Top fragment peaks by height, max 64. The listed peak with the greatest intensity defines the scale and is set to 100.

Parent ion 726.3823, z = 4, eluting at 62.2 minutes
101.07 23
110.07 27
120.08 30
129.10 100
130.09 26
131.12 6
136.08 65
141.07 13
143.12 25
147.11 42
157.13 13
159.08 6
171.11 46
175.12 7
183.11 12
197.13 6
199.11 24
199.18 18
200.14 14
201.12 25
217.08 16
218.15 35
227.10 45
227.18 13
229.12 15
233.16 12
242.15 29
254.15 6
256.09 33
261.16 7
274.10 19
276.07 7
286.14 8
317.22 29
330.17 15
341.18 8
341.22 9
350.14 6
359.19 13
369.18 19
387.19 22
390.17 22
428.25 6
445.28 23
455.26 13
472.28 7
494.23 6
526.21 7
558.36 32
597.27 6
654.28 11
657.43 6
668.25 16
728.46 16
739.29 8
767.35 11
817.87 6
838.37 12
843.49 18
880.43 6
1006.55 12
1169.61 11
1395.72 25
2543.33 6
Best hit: LGTDILLQHDC[Carbamidomethyl]IKPEYYDAVIQVAK (0.99)
Mods: carbamidomethylation on C11
Monoisotopic mass: 2901.4946 Da
Bonds covered: 13 of 24
Order not fixed by the main ion series: L1-G2, T3-D4, I5-K13, P14-E15
Assignments: Imm-Q 101.07, Imm-H 110.07, y1-H2O 129.10, y1-NH3 130.09, Imm-Y 136.08, internal GT-H2O 141.07, a2 143.12, y1 147.11, internal GT 159.08, b2 171.11, internal PE-CO 199.11, internal IL-CO 199.18, y2-H2O 200.14, y2-NH3 201.12, internal TD 217.08, y2 218.15, internal PE 227.10, internal IL 227.18, internal DI 229.12, internal LQ 242.15, b3-H2O 254.15, internal GTD-H2O 256.09, internal GTD 274.10, internal DC[Carbamidomethyl] 276.07, internal DAV 286.14, y3 317.22, internal TDI 330.17, internal VIQ 341.22, internal YDA 350.14, a4 359.19, b4-H2O 369.18, b4 387.19, internal PEY 390.17, y4-NH3 428.25, y4 445.28, internal LQHD 494.23, y5 558.36, y6 657.43, internal PEYYD 668.25, y7 728.46, internal PEYYDA 739.29, y8 843.49, y9 1006.55, y10 1169.61, y12 1395.72

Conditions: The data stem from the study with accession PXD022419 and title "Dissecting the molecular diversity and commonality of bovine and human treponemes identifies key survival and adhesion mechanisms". Sample conditions: material: cell pellet. Proteins were cut into peptides with trypsin. Tandem mass spectra were obtained on Q Exactive.